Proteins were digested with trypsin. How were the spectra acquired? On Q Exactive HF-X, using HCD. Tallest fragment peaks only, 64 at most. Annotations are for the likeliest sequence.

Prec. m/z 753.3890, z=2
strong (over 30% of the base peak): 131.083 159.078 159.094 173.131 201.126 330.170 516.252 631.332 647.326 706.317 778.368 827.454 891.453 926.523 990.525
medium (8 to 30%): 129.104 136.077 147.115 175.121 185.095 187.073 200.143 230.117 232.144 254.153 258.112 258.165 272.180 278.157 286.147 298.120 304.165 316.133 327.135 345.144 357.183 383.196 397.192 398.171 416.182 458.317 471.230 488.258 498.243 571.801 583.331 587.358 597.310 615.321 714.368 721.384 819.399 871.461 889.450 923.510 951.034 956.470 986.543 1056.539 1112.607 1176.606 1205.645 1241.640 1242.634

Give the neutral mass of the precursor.
Applying (m/z − 1.00728) × 2 yields 1504.763 Da.

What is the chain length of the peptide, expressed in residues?
Peptide length = 12 residues.

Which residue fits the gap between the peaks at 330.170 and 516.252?
The spacing comes out at 186.082. That corresponds to tryptophan (W), residue mass 186.079.

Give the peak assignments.
175.12 (y1+) | 304.17 (y2+) | 631.33 (y5+) | 778.37 (y6+) | 891.45 (y7+) | 990.53 (y8+) | 1176.61 (y9+) | 201.13 (b2+) | 330.17 (b3+) | 516.25 (b4+) | 615.32 (b5+) | 714.37 (y6-CH4SO+) | 827.45 (y7-CH4SO+) | 926.52 (y8-CH4SO+) | 1112.61 (y9-CH4SO+) | 498.24 (b4-H2O+) | 597.31 (b5-H2O+) | 173.13 (a2+) | 488.26 (a4+) | 721.38 (precursor-CH4SO++) | 298.12 (internal EW-H2O) | 316.13 (internal EW) | 159.09 (W immonium)

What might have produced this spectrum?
{"SLEWVLM(+15.99)PMVER": 0.85, "SLEWVLMPM(+15.99)VER": 0.15}
Too few site-determining ions to place the modification firmly.

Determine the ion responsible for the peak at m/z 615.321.
For m/z 615.321, the assignment is b5+: the first 5 residues (SLEWV), charge 1+.

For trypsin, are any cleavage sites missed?
No missed cleavages.